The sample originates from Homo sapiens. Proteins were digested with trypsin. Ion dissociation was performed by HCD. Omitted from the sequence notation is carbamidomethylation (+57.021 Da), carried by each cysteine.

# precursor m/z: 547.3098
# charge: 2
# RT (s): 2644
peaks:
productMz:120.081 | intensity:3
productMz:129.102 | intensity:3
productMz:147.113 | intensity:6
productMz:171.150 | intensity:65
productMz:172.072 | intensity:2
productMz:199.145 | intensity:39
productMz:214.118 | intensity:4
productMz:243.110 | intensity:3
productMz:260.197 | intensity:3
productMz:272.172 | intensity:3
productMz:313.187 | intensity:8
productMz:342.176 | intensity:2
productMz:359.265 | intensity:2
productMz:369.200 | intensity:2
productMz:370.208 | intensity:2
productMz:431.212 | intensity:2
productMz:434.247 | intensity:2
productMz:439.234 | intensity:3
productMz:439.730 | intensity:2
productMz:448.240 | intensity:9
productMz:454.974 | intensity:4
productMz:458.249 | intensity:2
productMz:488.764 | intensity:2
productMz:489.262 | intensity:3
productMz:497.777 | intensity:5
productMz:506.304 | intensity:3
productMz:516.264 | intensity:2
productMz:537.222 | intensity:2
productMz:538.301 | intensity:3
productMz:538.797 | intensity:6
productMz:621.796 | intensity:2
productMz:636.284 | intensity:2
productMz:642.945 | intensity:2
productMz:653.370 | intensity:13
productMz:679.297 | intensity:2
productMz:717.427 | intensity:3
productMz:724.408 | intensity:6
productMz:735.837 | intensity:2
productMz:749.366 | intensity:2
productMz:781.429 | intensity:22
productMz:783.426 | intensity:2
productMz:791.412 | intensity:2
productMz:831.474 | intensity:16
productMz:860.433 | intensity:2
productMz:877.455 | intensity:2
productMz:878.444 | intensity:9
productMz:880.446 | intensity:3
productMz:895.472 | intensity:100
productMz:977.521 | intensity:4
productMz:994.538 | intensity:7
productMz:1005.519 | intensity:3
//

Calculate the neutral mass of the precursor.
1092.605 Da. Working: subtract the proton mass 1.00728 from the m/z, then multiply by 2.

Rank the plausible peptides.
VVNGAFM(ox)VLK (firm)

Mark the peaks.
| m/z | ion |
|---|---|
| 120.081 | imm F |
| 129.102 | y1-H2O |
| 147.113 | y1 |
| 171.150 | a2 |
| 172.072 | int. NG |
| 199.145 | b2 |
| 214.118 | int. VN |
| 243.110 | int. NGA |
| 260.197 | y2 |
| 313.187 | b3 |
| 342.176 | int. VNGA |
| 359.265 | y3 |
| 370.208 | b4 |
| 439.730 | y8-NH3²⁺ |
| 448.240 | y8²⁺ |
| 489.262 | y9-NH3²⁺ |
| 497.777 | y9²⁺ |
| 506.304 | y4 |
| 538.301 | prec-H2O²⁺ |
| 538.797 | prec-NH3²⁺ |
| 653.370 | y5 |
| 717.427 | y7-CH4SO |
| 724.408 | y6 |
| 781.429 | y7 |
| 831.474 | y8-CH4SO |
| 878.444 | y8-NH3 |
| 895.472 | y8 |
| 977.521 | y9-NH3 |
| 994.538 | y9 |

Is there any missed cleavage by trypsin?
No missed cleavages.